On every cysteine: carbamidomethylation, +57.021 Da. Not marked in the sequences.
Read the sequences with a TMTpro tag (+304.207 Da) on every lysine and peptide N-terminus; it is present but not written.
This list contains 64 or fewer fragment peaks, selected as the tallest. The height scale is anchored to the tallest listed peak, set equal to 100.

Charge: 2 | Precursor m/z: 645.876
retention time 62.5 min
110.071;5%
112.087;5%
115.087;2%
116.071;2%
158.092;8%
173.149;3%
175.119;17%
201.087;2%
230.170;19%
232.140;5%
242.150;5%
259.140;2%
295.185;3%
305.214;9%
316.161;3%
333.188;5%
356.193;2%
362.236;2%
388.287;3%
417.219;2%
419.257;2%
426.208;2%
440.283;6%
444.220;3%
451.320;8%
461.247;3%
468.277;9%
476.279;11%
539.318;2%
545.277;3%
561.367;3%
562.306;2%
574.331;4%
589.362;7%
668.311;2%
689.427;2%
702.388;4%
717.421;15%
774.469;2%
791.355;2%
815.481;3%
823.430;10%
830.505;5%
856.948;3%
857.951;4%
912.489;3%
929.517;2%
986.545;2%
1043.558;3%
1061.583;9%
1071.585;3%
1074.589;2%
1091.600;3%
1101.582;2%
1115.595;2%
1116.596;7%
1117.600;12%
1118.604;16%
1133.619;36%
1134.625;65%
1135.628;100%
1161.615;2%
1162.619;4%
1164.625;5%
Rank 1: GNLQLQGTR (99%)
Mods: only the fixed ones; Molecular formula: C48[13C]7H96N16[15N]2O17; Calculated monoisotopic mass: 1289.7376 Da; Intensity explained: 24%; Bonds covered: 7 of 8; Neutral mass: 1289.737 Da
Fragment matches: y1 = 175.12 | b4 = 717.42 | b2 = 476.28 | cleaved tag = 305.21 | y1-NH3 = 158.09 | b3 = 589.36 | immonium R-NH3 = 112.09 | y3 = 333.19 | b5 = 830.51 | y6 = 702.39 | y5 = 574.33 | y4 = 461.25 | y4-NH3 = 444.22 | y3-NH3 = 316.16 | a3 = 561.37 | y8-NH3 = 912.49 | b1 = 362.24 | y8 = 929.52 | y2-NH3 = 259.14 | a4 = 689.43 | int(NLQ) = 356.19

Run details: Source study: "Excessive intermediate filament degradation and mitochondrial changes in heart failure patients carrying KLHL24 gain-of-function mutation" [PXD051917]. Source species: Homo sapiens. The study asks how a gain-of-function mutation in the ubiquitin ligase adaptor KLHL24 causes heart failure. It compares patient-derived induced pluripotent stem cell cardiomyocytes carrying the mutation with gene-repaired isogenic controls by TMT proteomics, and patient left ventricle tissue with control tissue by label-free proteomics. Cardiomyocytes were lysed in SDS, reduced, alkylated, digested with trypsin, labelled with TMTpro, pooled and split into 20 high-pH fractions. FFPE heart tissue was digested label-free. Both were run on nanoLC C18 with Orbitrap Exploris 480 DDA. Cleavage enzyme: trypsin. Tandem mass spectra were obtained on Orbitrap Exploris 480 by means of HCD fragmentation.